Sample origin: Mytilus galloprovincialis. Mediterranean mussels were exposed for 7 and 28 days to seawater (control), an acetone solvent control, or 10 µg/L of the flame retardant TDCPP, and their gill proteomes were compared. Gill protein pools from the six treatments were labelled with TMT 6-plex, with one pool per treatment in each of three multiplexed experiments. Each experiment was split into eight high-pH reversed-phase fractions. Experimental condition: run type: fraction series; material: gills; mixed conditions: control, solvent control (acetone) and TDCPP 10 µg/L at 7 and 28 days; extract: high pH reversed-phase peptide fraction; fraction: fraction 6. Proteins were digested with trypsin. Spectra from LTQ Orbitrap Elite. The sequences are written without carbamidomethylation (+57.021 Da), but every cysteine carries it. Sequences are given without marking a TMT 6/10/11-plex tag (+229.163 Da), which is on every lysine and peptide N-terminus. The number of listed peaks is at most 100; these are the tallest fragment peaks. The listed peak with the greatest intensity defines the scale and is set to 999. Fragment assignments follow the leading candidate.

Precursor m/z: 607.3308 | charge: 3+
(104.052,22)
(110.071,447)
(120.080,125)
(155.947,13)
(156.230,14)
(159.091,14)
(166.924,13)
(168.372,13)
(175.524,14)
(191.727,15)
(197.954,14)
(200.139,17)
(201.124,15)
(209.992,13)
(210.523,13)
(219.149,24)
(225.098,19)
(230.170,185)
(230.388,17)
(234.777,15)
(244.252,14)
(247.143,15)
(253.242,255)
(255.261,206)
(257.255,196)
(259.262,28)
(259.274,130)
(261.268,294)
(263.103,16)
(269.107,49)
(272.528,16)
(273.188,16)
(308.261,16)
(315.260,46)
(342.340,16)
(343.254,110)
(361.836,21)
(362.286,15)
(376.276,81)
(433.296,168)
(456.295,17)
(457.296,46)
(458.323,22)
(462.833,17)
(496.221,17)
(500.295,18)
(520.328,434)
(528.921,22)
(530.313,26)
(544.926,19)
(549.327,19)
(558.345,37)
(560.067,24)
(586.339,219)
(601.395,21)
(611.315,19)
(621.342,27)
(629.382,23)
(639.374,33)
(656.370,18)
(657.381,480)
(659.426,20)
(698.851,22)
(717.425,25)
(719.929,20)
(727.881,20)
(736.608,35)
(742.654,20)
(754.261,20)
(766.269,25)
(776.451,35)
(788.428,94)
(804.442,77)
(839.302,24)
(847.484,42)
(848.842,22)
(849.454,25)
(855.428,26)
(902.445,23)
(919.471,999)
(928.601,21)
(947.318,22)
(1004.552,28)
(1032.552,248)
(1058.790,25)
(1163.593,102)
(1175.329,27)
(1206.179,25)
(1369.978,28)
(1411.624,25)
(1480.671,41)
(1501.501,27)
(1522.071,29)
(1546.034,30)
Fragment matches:
104.05 imm(M)
110.07 imm(H)
120.08 imm(F)
225.10 internal HS
230.17 intact tag
263.10 internal FD
269.11 internal MH
315.26 a1
343.25 b1
376.28 y1
433.30 y2
457.30 b2
520.33 y3
558.35 a3
586.34 b3
629.38 a4
639.37 y4-H2O
657.38 b4
776.45 a5
788.43 y5
804.44 b5
902.45 b6-NH3
919.47 b6
1004.55 a7
1032.55 b7
1163.59 b8
Shortlist:
1. INEAFDLMHSGK	99%
Mods: only the fixed ones; Molecular formula: C75[13C]8H132N18[15N]2O23S; Theoretical neutral mass: 1818.9704 Da; Explained intensity: 63%; Cleavages seen: 11 of 11; Measured neutral mass: 1818.971 Da